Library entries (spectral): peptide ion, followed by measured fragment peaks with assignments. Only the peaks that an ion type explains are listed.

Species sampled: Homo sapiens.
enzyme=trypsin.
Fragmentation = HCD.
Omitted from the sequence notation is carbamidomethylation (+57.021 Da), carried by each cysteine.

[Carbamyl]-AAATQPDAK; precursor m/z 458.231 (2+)
115.05 29 b1
129.10 37 y1-H2O
130.08 8 y1-NH3
147.11 25 y1
158.09 16 a2
186.09 34 b2
201.12 28 y2-NH3
218.15 48 y2
244.13 8 internal-AAT
257.12 10 b3
284.12 12 internal-PDA
356.68 11 y7-H2O^2+
392.20 9 y8-H2O^2+
412.22 11 y4-H2O
430.23 100 y4
540.28 12 y5-H2O
541.26 16 y5-NH3
659.34 23 y6
712.36 17 y7-H2O
730.37 26 y7
783.40 11 y8-H2O
801.41 14 y8
Estimated probability: 99%

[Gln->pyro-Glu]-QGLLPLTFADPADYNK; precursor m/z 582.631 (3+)
120.08 40 imm(F)
129.10 26 y1-H2O
130.09 8 y1-NH3
136.08 12 imm(Y)
141.10 6 internal-PA-CO
147.11 16 y1
169.10 6 internal-PA
183.15 66 internal-LP-CO
187.07 6 internal-AD
211.14 37 internal-LP
215.14 6 internal-LT
221.13 13 internal-TF-CO
249.12 10 internal-TF
254.15 11 a3
261.16 15 y2
282.14 9 b3
284.12 17 internal-ADP
294.18 36 internal-PLT-H2O
312.19 33 internal-PLT
334.14 3 internal-FAD
354.17 72 y6^2+
367.23 20 a4
395.23 18 b4
399.15 5 internal-DPAD
411.69 9 y7^2+
424.22 18 y3
435.19 10 internal-TFAD
447.19 7 internal-PADY
459.26 6 internal-PLTF
492.28 6 b5
530.30 11 internal-PLTFA
539.25 18 y4
561.23 7 internal-PADYN
610.28 22 y5
645.32 30 internal-PLTFAD
667.32 10 y12-H2O^2+
676.33 14 y12^2+
688.40 6 b7-H2O
689.32 3 y6-H2O
690.30 6 y6-NH3
707.33 100 y6
822.36 18 y7
893.40 14 y8
1040.46 14 y9
1141.52 22 y10
1254.59 5 y11
Estimated probability: 99%

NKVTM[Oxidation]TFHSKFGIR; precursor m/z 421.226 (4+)
110.07 12 imm(H)
120.08 42 imm(F)
175.12 10 y1
226.12 20 b2-NH3
243.15 16 b2
246.65 16 y4^2+
342.22 18 b3
345.22 41 y3
354.22 11 y6^2+
392.72 9 y13^4+
392.97 17 y13^4+ iso1
405.23 31 p-CH4SO^4+
414.23 10 y7-NH3^2+
416.72 35 p-H2O^4+
416.97 89 p-NH3^4+
417.22 100 p-NH3^4+ iso1
447.56 23 y11^3+
447.90 23 y11^3+ iso1
480.59 25 y12^3+
480.92 44 y12^3+ iso1
492.30 17 y4
496.28 27 y8^2+
523.29 26 y13^3+
523.62 29 y13^3+ iso1
546.80 40 y9^2+
638.85 13 y11-CH4SO^2+
670.84 29 y11^2+
707.42 14 y6
Estimated probability: 99%

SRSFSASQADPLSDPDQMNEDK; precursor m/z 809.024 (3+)
101.07 5 imm(Q)
120.08 17 imm(F)
129.10 11 y1-H2O
130.09 3 y1-NH3
147.11 5 y1
183.15 27 internal-PL-CO
185.09 5 internal-DP-CO
211.14 17 internal-PL
213.09 4 internal-DP
216.10 10 internal-SQ
262.14 12 y2
298.18 11 internal-PLS
315.13 5 internal-QAD
341.14 4 internal-PDQ
353.17 3 b7-H2O^2+
373.17 4 y3-H2O
402.16 8 internal-SQAD
413.20 36 internal-DPLS
426.20 3 b8^2+
461.72 10 b9^2+
478.23 3 b4
488.70 58 y8^2+
505.22 11 y4
510.23 10 b10-H2O^2+
519.23 4 b10^2+
558.76 4 b11-H2O^2+
565.27 9 b5
567.76 17 b11^2+
624.30 8 b12^2+
667.82 5 b13^2+
694.80 36 y12^2+
723.33 13 b7
764.32 13 y6
851.39 11 b8
879.34 14 y7
922.43 18 b9
958.39 9 y8-H2O
976.40 98 y8
1019.45 9 b10-H2O
1037.46 100 b10
1091.43 8 y9
1178.47 20 y10
1449.64 10 b14
Estimated probability: 99%

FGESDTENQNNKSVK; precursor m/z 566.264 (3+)
102.06 6 imm(E)
120.08 100 imm(F)
129.10 11 y1-H2O
130.09 6 y1-NH3
147.11 13 y1
159.08 2 internal-GE-CO
177.10 12 a2
187.07 5 internal-GE
205.10 22 b2
246.18 2 y2
274.10 1 internal-GES
333.21 7 y3
334.14 6 b3
466.25 6 y8^2+
530.77 4 y9^2+
575.35 2 y5
581.30 14 y10^2+
630.29 1 y11-NH3^2+
638.81 9 y11^2+
673.32 4 y12-H2O^2+
673.81 4 y12-NH3^2+
682.33 28 y12^2+
689.39 4 y6
737.85 7 y13-H2O^2+
746.85 16 y13^2+
766.36 8 y14-H2O^2+
775.36 52 y14^2+
817.45 2 y7
914.46 3 y8-NH3
931.50 8 y8
1060.54 3 y9
1161.59 2 y10
Estimated probability: 99%

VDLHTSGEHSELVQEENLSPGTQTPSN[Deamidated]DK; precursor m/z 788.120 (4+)
102.06 11 imm(E)
147.11 7 y1
228.13 5 internal-VQ
262.14 17 y2
355.13 5 internal-EEN-H2O
373.14 5 internal-EEN
377.17 4 y3
384.19 5 internal-PGTQ
387.15 4 internal-QEE
465.25 5 b4
467.23 4 internal-DLHT
501.19 8 internal-QEEN
514.24 15 y10-H2O^2+
523.24 60 y10^2+
561.25 33 y5
566.76 14 y11^2+
596.77 9 b11^2+
597.61 4 b16^3+
653.31 23 b12^2+
662.30 12 y6
673.32 24 b18^3+
702.33 10 b19^3+
702.66 15 b19^3+ iso1
702.84 22 b13^2+
766.87 33 b14^2+
783.87 6 p-NH3^4+
784.12 6 p-NH3^4+ iso1
831.39 28 b15^2+
887.41 4 b16-NH3^2+
895.91 30 b16^2+
930.42 5 y9-H2O
943.93 6 b17-H2O^2+
944.43 9 b17-NH3^2+
948.43 13 y9
952.94 53 b17^2+
1009.48 19 b18^2+
1027.47 12 y10-H2O
1043.99 9 y19^2+
1044.49 16 y19^2+ iso1
1045.48 100 y10
1052.99 11 b19^2+
1053.49 18 b19^2+ iso1
1132.51 19 y11
1305.61 7 b12
1404.68 13 b13
Estimated probability: 99%